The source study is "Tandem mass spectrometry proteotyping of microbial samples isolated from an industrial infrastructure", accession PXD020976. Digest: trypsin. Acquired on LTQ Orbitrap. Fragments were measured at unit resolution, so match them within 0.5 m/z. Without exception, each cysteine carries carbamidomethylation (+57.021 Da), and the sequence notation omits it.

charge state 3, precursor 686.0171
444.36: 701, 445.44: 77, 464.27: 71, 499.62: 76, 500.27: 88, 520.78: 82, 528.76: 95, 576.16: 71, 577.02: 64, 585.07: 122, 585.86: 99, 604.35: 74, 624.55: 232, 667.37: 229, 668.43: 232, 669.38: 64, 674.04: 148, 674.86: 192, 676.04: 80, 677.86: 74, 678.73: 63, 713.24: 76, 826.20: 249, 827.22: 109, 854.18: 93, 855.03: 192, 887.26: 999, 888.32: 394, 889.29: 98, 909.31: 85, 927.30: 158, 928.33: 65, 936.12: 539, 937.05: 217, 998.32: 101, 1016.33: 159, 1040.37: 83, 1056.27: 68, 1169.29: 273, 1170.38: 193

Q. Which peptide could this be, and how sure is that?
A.
  GQYGHAVITLEPADEEAKK, probability 0.99

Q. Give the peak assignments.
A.
444.36 → y8(2+)
464.27 → b9(2+)
520.78 → b10(2+)
576.16 → b11-18(2+)
585.07 → b11(2+)
604.35 → y5
624.55 → y17(3+) or b12-18(2+)
826.20 → b8 or y15(2+)
854.18 → y16(2+)
887.26 → y8
888.32 → y8+i
909.31 → b9-18
927.30 → b9
928.33 → b9+i
936.12 → y17(2+)
998.32 → y9-18
1016.33 → y9
1040.37 → b10
1169.29 → b11
1170.38 → b11+i

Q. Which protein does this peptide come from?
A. Elongation factor G (fusA, A0A1C0XEL6, Ralstonia pickettii), residues 513 to 531.

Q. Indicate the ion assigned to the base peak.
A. Peak at m/z 887.26, assigned y8: the last 8 residues (PADEEAKK), charge 1+.

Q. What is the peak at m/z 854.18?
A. The peak at m/z 854.18 belongs to y16(2+), i.e. the last 16 residues (GHAVITLEPADEEAKK), charge 2+.